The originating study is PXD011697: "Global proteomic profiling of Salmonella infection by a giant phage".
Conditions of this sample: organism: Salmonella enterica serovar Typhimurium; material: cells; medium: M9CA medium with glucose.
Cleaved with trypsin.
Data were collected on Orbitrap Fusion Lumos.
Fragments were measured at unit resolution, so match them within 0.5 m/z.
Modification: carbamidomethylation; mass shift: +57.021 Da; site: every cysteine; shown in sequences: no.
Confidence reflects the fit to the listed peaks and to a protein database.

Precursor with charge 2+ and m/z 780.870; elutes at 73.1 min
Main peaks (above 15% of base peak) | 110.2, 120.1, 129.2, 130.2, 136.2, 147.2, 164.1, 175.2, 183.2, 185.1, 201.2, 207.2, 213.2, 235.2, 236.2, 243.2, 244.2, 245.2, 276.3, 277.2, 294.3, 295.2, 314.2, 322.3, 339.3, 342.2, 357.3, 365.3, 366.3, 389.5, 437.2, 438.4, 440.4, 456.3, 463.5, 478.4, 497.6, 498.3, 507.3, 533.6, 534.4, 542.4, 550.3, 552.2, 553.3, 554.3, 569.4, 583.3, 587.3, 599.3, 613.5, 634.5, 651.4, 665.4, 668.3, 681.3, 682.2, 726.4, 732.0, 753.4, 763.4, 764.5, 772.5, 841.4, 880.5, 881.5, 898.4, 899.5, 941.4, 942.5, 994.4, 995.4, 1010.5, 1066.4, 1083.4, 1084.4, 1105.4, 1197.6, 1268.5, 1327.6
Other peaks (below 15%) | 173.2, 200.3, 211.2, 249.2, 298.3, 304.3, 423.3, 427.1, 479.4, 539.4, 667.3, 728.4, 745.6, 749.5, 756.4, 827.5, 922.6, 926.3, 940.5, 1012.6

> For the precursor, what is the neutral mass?
With 1.00728 as the proton mass, (m/z − 1.00728) × 2 = 1559.725 Da.

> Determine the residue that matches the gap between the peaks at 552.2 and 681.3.
The interval measures 129.1 and matches glutamate (E), residue mass 129.0.

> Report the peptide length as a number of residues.
It has 14 residues.

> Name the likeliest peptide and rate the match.
HPSDDEPFSALAFK
Reliability: 99%

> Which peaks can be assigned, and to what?
120.1 imm. F; 129.2 y1-H2O; 147.2 y1; 207.2 a2; 235.2 b2; 294.3 y2; 322.3 b3; 365.3 y3; 437.2 b4; 478.4 y4; 552.2 b5; 681.3 b6; 880.5 y8; 994.4 b9-H2O; 1012.6 b9; 1083.4 b10

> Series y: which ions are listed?
y1, y2, y3, y4 and y8.

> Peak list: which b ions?
b2, b3, b4, b5, b6, b9 and b10.

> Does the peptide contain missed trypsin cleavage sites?
Zero missed sites.